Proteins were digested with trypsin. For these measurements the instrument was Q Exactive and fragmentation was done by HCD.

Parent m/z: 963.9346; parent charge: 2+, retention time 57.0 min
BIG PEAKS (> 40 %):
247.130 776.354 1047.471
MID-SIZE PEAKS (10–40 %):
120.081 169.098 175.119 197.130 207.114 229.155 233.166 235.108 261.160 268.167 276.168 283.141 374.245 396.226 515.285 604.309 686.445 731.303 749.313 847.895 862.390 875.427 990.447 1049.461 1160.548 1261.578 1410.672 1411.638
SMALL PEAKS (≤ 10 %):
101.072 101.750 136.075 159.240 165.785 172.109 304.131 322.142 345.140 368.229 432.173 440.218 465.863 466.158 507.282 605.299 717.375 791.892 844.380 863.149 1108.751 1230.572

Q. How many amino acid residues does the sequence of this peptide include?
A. It has 18 residues.

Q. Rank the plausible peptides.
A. SFSTDQTIGDVGDAQETR (confidence 99%)

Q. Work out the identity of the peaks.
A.
101.072: imm(Q)
120.081: imm(F)
175.119: y1
207.114: a2
235.108: b2
276.168: y2
304.131: b3-H2O
322.142: b3
345.140: int TDQ
432.173: int STDQ
604.309: y5
749.313: b7-H2O
776.354: y7
862.390: b8-H2O
875.427: y8
990.447: y9
1047.471: y10
1160.548: y11
1261.578: y12

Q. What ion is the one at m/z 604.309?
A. The peak at m/z 604.309 is y5: the last 5 residues (AQETR), charge 1+.